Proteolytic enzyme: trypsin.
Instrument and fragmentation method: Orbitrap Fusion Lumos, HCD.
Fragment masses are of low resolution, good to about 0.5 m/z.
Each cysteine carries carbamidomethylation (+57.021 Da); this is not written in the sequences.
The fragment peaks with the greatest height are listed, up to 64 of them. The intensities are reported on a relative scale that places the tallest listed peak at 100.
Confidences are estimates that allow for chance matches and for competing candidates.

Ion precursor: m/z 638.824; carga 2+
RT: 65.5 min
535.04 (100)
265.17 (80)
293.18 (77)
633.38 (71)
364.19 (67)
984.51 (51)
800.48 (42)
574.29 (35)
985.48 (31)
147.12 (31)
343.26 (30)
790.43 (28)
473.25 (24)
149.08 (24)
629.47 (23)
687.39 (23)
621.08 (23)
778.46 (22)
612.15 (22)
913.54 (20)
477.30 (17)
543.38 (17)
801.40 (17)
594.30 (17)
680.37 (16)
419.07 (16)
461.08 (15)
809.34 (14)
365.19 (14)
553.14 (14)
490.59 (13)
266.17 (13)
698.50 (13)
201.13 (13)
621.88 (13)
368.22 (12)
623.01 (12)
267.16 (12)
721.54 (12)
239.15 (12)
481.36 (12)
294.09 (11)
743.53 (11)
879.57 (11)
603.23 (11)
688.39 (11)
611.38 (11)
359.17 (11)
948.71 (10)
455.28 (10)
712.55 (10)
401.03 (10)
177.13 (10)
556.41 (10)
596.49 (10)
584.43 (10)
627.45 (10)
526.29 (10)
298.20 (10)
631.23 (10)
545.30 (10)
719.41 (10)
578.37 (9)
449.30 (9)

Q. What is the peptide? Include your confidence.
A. YEALLLTHETS (almost certain)

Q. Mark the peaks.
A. a2 265.17, b2 293.18, b3 364.19, y9 984.51, y7 800.48, y5 574.29, y9 M+1 985.48, y4 473.25, y6 687.39, y8 913.54, b4 477.30, y7 M+1 801.40, b3 M+1 365.19, y6 M+1 688.39, y4-H2O 455.28, a4 449.30

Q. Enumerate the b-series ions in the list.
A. b2, b3 and b4.

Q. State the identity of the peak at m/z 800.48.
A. The peak at m/z 800.48 is the ion y7, which here means the last 7 residues (LLTHETS), charge 1+.

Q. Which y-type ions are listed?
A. y4, y5, y6, y7, y8 and y9.